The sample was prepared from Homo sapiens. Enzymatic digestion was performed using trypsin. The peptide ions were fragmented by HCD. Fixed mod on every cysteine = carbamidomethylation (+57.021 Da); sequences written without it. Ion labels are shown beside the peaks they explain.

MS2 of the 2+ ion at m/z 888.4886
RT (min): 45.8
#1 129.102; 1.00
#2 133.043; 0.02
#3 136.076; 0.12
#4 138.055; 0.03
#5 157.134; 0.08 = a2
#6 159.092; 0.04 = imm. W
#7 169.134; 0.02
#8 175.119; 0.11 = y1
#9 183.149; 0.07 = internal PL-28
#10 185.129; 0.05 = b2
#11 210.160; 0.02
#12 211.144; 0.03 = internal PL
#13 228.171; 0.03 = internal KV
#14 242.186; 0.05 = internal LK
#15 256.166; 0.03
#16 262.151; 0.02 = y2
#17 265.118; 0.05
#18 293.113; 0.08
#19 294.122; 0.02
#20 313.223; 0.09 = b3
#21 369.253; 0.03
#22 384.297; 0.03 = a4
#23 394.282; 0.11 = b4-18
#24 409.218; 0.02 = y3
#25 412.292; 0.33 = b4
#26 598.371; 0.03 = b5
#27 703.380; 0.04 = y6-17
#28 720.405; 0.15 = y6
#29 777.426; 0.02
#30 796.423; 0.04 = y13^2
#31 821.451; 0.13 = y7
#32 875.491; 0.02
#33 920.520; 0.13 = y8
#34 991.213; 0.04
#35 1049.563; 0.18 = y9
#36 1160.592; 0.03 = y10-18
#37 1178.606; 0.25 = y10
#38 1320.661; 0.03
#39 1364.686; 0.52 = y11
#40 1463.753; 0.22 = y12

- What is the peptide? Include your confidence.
  1. ALKVWEEVTPLTFSR - secure

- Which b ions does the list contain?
  b2, b3, b4 and b5.

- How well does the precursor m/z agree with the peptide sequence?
  Error in ppm: +0.5 (calculated m/z 888.4882).

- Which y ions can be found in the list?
  y1, y2, y3, y6, y7, y8, y9, y10, y11, y12 and y13.